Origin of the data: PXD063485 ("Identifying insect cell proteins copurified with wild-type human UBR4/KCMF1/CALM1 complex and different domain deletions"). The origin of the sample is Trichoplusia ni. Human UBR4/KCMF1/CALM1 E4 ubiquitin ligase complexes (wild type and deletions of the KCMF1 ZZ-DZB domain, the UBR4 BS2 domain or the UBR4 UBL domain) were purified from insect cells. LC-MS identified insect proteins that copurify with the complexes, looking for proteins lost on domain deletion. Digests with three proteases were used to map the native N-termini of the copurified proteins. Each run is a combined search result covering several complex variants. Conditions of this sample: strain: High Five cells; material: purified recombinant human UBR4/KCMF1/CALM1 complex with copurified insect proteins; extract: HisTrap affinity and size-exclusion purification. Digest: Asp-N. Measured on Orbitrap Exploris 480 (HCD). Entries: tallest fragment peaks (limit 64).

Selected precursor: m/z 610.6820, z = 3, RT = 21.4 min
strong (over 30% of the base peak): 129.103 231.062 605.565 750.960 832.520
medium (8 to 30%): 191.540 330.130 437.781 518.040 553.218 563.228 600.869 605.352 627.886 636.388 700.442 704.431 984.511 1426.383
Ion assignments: 129.10 is y1-H2O, 231.06 is b2, 330.13 is b3, 600.87 is y11++, 636.39 is y12++, 700.44 is y13++, 704.43 is y6, 750.96 is y14++, 832.52 is y7
Candidate: DDVTKAPTAVKETKAKK [very likely, 90%]
Modified residues: none | From protein: 60S ribosomal protein L13 (LOC113497028, A0A7E5VV98) | Protein's organism: Trichoplusia ni | Order not shown by the fragments: P7-V10, E12-K17